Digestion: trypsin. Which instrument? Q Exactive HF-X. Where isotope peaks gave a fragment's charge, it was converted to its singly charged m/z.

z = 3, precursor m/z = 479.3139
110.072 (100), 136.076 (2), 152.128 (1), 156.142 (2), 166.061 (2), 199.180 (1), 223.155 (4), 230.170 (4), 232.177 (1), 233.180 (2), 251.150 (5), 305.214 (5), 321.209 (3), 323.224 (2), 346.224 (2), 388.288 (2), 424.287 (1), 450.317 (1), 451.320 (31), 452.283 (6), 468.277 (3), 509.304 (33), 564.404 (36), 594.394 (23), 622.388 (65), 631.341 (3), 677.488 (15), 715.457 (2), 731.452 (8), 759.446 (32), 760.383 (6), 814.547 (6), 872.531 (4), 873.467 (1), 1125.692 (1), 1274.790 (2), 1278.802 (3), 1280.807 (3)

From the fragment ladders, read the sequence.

Neutral mass 1434.920 Da (precursor m/z 479.3139, 3+).

y ions: C-terminus first, starting mass water plus a proton (19.018):
y1 451.320: +432.302 = K(+304.21)
y2 564.404: +113.084 = L/I
y3 677.488: +113.084 = L/I
y4 814.547: +137.059 = H
Delta (MH+ - last y): 621.38 = an unassigned stretch

b series, read from the N-terminus, starting from a proton (1.007):
b1 452.283: +451.276 = F with the terminal +304.21
b2 509.304: +57.021 = G
b3 622.388: +113.084 = L/I
b4 759.446: +137.058 = H
b5 872.531: +113.085 = L/I
The gap from the last b ion to the whole peptide (MH+, less water) is 545.39, which corresponds to maybe K(+304.21) + L/I; order not shown

The matched peptide reads (tmtpro)-FGIHLLK(tmtpro) and has a calculated mass of 1434.921 Da. Caveat: nothing in these steps tells L from I.

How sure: 99%
Explained peaks:
- immonium H, 110.072
- b3+, 622.388
- y2+, 564.404
- b2+, 509.304
- b4+, 759.446
- y1+, 451.320
- a3+, 594.394
- y3+, 677.488
- a4+, 731.452
- y4+, 814.547
- b1+, 452.283
- intact tag, 305.214
- IH internal, 251.150
- IH-CO internal, 223.155
- b5+, 872.531
- a1+, 424.287